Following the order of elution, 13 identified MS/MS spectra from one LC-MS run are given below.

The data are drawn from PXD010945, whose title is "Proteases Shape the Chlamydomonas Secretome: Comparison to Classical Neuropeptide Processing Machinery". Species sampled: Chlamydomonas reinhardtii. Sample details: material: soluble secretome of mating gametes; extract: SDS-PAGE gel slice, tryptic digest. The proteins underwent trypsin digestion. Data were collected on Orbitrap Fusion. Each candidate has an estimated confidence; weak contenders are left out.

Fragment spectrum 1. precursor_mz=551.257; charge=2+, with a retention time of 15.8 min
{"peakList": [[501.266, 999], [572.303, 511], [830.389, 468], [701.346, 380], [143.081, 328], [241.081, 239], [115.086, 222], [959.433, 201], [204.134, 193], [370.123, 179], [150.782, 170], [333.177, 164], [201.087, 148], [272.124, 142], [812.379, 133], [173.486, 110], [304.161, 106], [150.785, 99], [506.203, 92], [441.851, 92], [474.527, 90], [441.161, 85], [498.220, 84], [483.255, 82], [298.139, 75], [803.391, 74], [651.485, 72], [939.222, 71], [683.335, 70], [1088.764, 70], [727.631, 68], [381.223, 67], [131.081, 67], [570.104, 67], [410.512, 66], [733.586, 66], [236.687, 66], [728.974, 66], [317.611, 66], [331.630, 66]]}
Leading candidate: AAEEEAPAEGK
Estimated confidence: 0.99
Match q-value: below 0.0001
Identified fragments:
115.086	a2
143.081	b2
201.087	internal AE
204.134	y2
272.124	b3
298.139	internal EAP
333.177	y3
483.255	y5-H2O
501.266	y5
572.303	y6
683.335	y7-H2O
701.346	y7
812.379	y8-H2O
830.389	y8
959.433	y9

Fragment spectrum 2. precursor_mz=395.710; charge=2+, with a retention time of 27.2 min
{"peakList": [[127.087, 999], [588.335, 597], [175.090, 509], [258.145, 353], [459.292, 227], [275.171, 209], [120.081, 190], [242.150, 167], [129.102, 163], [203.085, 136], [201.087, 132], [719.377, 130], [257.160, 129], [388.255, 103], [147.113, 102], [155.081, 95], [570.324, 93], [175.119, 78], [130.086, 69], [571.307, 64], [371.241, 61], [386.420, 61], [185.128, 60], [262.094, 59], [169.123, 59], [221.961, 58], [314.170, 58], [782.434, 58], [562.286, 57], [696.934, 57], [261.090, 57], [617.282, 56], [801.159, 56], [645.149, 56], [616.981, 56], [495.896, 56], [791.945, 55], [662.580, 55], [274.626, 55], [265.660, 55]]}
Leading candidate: AMEALQK
Estimated confidence: 0.99
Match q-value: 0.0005
Identified fragments:
129.102	y1-H2O
130.086	y1-NH3
147.113	y1
175.090	a2
185.128	internal AL
201.087	internal EA
203.085	b2
242.150	internal LQ
257.160	y2-H2O
258.145	y2-NH3
261.090	internal ME
275.171	y2
314.170	internal EAL
388.255	y3
459.292	y4
570.324	y5-H2O
571.307	y5-NH3
588.335	y5
719.377	y6

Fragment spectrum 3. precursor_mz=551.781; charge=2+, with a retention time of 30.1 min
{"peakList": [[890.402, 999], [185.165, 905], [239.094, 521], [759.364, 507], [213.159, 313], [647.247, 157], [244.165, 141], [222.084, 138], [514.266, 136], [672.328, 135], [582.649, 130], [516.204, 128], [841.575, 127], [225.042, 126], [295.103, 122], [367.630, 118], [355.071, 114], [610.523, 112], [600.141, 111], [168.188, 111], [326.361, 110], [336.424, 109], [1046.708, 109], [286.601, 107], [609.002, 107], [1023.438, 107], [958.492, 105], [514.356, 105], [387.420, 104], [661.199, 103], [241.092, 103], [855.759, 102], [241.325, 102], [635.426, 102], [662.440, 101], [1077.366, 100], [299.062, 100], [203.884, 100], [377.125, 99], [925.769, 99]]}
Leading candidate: VIMSGNQEPK
Estimated confidence: 0.90
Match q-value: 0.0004
Identified fragments:
185.165	a2
213.159	b2
244.165	y2
672.328	y6
759.364	y7
890.402	y8

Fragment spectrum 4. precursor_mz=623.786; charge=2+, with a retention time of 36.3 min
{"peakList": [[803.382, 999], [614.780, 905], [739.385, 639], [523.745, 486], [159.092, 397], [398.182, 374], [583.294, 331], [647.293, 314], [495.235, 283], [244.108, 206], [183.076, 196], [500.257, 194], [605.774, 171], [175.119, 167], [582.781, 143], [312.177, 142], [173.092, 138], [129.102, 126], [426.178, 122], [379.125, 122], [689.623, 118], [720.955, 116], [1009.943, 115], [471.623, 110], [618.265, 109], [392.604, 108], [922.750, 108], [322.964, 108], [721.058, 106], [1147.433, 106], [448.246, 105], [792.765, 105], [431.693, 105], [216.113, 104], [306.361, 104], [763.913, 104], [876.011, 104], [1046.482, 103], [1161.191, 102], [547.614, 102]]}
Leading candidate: EAGWGVM(+15.99)TSHR
Estimated confidence: 0.99
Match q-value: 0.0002
Identified fragments:
159.092	imm W
173.092	a2
175.119	y1
183.076	b2-H2O
216.113	internal GW-CO
244.108	internal GW
312.177	y2
426.178	b4-H2O
495.235	y8++
500.257	y4
523.745	y9++
583.294	y5-CH4SO
614.780	p-H2O++
647.293	y5
739.385	y7-CH4SO
803.382	y7
1046.482	y9

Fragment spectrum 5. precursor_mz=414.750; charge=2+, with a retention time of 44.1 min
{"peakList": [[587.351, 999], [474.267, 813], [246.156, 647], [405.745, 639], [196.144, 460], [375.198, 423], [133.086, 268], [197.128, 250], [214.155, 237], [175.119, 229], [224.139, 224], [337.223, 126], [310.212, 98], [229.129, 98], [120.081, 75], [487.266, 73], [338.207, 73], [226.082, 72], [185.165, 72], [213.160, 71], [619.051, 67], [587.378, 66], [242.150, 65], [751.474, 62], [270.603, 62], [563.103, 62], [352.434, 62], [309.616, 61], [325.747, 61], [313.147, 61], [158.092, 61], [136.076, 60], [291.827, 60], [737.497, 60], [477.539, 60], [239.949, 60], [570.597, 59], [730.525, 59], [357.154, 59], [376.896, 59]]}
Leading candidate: QLIVEAR
Estimated confidence: 0.85
Also possible: QLLVEAR (0.10)
Identified fragments for the first candidate:
158.092	y1-NH3
175.119	y1
185.165	internal IV-CO
213.160	internal IV
214.155	a2
224.139	b2-H2O
229.129	y2-NH3
242.150	b2
246.156	y2
337.223	b3-H2O
338.207	b3-NH3
375.198	y3
405.745	p-H2O++
474.267	y4
587.351	y5

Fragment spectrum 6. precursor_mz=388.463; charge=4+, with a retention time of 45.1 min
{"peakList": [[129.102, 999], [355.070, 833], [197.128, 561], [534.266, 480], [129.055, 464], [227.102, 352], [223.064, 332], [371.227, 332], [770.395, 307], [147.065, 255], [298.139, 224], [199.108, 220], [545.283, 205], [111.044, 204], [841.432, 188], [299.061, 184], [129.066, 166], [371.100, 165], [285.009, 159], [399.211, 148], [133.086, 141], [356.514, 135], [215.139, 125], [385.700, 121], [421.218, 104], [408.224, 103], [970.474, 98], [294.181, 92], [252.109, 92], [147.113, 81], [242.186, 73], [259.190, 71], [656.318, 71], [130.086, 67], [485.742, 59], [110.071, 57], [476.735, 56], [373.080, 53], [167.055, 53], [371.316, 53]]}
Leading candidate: EIIKPEAPQHNFK
Estimated confidence: 0.99
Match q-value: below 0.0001
Identified fragments:
110.071	imm H
129.102	y1-H2O
130.086	y1-NH3
147.113	y1
215.139	a2
294.181	y2
298.139	internal PEA
356.514	y9+++
385.700	y6++
399.211	y10+++
408.224	y3
421.218	y7++
476.735	y8-H2O++
485.742	y8++
534.266	y9++
545.283	y4
656.318	y5-NH3
770.395	y6
841.432	y7
970.474	y8

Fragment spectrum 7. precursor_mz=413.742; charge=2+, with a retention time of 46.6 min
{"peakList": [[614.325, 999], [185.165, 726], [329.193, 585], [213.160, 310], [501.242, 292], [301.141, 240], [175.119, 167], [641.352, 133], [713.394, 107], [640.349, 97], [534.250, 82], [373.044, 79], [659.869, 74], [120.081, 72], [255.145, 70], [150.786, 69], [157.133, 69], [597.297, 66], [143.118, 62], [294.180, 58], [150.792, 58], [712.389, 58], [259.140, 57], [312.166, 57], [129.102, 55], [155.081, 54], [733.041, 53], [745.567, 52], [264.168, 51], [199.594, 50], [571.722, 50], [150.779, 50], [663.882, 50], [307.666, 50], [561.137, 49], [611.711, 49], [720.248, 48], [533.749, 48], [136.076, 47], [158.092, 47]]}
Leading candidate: LVLGDGPR
Estimated confidence: 0.99
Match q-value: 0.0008
Identified fragments:
155.081	internal GP
158.092	y1-NH3
175.119	y1
185.165	a2
213.160	b2
255.145	y2-NH3
307.666	y6++
312.166	y3-NH3
329.193	y3
501.242	y5
597.297	y6-NH3
614.325	y6
713.394	y7

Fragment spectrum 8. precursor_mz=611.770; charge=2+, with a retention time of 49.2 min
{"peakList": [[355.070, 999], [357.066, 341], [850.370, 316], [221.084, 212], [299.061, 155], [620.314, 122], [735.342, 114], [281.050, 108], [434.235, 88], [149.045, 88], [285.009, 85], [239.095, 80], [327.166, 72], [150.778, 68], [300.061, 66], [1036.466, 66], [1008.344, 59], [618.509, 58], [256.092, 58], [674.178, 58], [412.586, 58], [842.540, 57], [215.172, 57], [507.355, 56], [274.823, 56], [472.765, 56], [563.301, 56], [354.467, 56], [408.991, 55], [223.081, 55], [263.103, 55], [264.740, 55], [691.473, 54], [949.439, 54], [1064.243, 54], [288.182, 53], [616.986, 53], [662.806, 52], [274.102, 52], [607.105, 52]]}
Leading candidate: ADSVDDWGTTR
Estimated confidence: 0.99
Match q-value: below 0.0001
Identified fragments:
256.092	b3-H2O
274.102	b3
434.235	y4
620.314	y5
735.342	y6
850.370	y7
949.439	y8
1036.466	y9

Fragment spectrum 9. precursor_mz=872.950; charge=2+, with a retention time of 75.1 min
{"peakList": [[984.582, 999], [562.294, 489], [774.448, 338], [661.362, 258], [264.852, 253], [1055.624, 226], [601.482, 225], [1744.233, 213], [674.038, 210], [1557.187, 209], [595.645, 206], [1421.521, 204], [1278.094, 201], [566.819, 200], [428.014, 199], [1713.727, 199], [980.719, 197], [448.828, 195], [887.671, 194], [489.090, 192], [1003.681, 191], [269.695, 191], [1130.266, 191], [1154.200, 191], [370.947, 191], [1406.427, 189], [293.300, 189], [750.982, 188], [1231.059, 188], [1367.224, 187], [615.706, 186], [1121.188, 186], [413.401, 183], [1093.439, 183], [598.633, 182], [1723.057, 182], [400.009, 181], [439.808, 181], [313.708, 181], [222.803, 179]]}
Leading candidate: ALENDM(+15.99)APILVTATNR
Estimated confidence: 0.90
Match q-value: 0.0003
Identified fragments:
562.294	y5
661.362	y6
774.448	y7
984.582	y9
1055.624	y10

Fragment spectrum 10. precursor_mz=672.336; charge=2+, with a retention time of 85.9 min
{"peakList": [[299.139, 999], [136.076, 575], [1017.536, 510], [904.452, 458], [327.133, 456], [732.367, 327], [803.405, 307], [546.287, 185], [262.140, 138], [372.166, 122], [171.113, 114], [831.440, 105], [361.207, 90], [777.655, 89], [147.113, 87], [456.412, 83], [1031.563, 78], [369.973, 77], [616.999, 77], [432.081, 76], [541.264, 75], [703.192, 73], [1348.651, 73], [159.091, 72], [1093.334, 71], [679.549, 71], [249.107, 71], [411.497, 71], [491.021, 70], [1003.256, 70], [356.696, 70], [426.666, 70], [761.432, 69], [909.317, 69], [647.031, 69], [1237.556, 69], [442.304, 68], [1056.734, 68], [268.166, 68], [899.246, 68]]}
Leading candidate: YYLTAWGQVDK
Estimated confidence: 0.99
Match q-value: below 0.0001
Identified fragments:
136.076	imm Y
147.113	y1
159.091	imm W
262.140	y2
299.139	a2
327.133	b2
361.207	y3
372.166	internal WGQ
541.264	b4
546.287	y5
732.367	y6
803.405	y7
904.452	y8
1017.536	y9

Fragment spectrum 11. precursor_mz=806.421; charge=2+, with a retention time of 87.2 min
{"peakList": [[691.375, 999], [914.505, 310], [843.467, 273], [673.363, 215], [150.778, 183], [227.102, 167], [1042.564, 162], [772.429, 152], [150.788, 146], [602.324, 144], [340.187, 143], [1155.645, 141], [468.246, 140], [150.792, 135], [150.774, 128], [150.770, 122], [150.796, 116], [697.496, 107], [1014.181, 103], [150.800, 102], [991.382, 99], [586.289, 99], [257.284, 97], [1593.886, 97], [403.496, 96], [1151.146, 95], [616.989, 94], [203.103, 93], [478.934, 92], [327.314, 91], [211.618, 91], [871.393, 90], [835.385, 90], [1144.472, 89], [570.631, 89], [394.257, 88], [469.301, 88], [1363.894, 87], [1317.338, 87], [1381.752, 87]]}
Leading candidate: TEPELQAAVAEAVQR
Estimated confidence: 0.99
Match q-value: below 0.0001
Identified fragments:
203.103	a2
227.102	internal EP
340.187	internal PEL
468.246	internal PELQ
602.324	y5
673.363	y6
691.375	y13++
772.429	y7
843.467	y8
914.505	y9
1042.564	y10
1155.645	y11
1381.752	y13

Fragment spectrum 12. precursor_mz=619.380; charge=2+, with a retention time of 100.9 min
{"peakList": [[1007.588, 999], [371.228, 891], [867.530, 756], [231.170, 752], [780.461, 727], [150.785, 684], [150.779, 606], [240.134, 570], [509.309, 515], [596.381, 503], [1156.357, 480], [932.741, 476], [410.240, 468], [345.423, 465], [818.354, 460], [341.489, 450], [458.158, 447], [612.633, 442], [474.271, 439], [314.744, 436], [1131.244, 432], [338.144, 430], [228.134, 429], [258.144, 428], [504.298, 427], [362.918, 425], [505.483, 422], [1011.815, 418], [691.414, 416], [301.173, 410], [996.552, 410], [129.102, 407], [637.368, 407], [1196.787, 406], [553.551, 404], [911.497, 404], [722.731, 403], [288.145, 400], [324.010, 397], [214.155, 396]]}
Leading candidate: EKIPGIAAVQLV
Estimated confidence: 0.90
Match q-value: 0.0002
Identified fragments:
231.170	y2
240.134	b2-H2O
258.144	b2
371.228	b3
410.240	internal PGIAA
504.298	b10++
509.309	internal PGIAAV
691.414	b7-H2O
780.461	b8
867.530	y9
1007.588	b10

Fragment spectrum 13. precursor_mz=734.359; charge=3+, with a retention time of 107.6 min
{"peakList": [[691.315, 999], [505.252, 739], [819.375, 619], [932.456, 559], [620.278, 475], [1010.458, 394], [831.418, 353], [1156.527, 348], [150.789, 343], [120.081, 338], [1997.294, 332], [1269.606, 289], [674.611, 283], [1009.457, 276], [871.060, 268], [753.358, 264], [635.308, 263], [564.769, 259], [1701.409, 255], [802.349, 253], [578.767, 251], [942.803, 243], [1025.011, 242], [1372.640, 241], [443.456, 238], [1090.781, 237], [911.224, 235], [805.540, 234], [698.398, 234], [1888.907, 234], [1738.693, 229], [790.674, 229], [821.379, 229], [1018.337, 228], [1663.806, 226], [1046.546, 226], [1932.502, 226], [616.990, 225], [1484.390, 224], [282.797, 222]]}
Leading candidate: LADSHEVQEFLLQADGSWR
Estimated confidence: 0.90
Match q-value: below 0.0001
Identified fragments:
120.081	imm F
505.252	y4
578.767	b10++
620.278	y5
635.308	b11++
691.315	y6
802.349	y7-NH3
819.375	y7
932.456	y8
1009.457	b9
1156.527	b10
1269.606	b11